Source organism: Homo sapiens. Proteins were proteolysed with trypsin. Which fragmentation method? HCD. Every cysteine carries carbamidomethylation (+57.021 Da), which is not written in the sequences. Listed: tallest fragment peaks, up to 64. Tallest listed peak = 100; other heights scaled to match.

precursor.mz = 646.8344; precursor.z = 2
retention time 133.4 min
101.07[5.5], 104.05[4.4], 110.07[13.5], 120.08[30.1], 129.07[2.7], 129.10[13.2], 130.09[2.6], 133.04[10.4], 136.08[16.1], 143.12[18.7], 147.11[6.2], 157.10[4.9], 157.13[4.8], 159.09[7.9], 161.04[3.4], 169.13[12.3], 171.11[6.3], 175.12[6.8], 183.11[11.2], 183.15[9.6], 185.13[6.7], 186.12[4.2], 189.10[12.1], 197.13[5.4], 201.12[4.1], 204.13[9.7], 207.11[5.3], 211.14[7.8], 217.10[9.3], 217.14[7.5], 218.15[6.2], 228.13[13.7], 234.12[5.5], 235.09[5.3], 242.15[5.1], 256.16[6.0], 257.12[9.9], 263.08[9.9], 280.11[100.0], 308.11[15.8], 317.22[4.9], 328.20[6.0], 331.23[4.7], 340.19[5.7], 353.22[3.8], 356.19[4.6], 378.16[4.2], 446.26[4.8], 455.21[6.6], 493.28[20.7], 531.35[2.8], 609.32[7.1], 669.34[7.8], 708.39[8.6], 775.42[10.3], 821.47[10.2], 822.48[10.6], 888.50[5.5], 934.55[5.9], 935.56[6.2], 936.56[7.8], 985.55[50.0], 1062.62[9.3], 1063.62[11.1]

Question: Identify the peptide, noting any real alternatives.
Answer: CFPLEDTLLGK (99%)

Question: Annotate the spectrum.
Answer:
- 280.11: a(2)
- 985.55: y(9)
- 120.08: immonium F
- 493.28: y(9)^2
- 143.12: internal LG-CO
- 308.11: b(2)
- 129.10: y(1)-H2O
- 133.04: a(1)
- 775.42: y(7)
- 204.13: y(2)
- 183.15: internal PL-CO
- 669.34: internal PLEDTL
- 211.14: internal PL
- 455.21: internal PLED
- 171.11: internal LG
- 147.11: y(1)
- 340.19: internal PLE
- 888.50: y(8)
- 317.22: y(3)
- 186.12: y(2)-H2O
- 531.35: y(5)
- 130.09: y(1)-NH3